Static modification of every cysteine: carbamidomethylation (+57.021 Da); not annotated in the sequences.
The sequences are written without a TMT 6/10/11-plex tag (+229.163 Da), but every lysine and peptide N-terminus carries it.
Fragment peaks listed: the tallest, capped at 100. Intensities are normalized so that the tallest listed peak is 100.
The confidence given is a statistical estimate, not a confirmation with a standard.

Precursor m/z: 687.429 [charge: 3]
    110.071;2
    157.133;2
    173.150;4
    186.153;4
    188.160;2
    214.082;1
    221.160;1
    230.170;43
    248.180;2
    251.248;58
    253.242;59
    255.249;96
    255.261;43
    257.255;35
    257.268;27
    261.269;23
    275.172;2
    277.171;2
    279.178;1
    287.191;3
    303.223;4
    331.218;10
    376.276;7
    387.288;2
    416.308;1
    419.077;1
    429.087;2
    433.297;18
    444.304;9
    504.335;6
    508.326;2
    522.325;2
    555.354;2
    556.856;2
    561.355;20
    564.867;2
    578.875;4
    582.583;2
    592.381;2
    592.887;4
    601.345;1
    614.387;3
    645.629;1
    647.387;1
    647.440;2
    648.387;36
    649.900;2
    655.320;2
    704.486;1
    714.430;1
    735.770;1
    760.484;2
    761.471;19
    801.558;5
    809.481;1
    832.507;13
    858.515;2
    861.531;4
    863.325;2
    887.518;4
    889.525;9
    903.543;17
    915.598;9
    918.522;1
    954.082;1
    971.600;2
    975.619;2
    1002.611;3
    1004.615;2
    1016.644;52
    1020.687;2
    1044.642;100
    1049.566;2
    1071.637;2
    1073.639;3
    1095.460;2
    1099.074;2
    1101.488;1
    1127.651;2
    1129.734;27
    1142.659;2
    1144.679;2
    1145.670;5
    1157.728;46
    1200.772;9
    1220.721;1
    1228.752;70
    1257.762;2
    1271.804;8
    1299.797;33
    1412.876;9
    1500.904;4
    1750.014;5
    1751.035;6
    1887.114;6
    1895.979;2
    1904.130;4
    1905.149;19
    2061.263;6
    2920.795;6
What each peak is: {"230.17": "tag ion", "303.22": "a1", "331.22": "b1", "376.28": "y1", "416.31": "a2", "433.30": "y2", "444.30": "b2", "504.34": "y3", "561.36": "y4", "601.35": "int KNE", "648.39": "y5", "714.43": "int IKNE", "761.47": "y6", "801.56": "b3", "832.51": "y7", "903.54": "y8", "915.60": "b4", "1016.64": "a5", "1044.64": "b5", "1127.65": "y10-H2O", "1129.73": "a6", "1145.67": "y10", "1157.73": "b6", "1200.77": "a7", "1228.75": "b7", "1271.80": "a8", "1299.80": "b8", "1412.88": "b9"}
Leading candidate: TIKNEIAALSGAGK
Chance of being right: 99%
Other candidates: none
Calculated mass: 2059.2610 Da
Intensity explained: 53%

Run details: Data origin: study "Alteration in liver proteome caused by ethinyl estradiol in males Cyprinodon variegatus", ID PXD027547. The origin of the sample is Cyprinodon variegatus. The digesting enzyme was trypsin. Instrument for these spectra: LTQ Orbitrap Elite.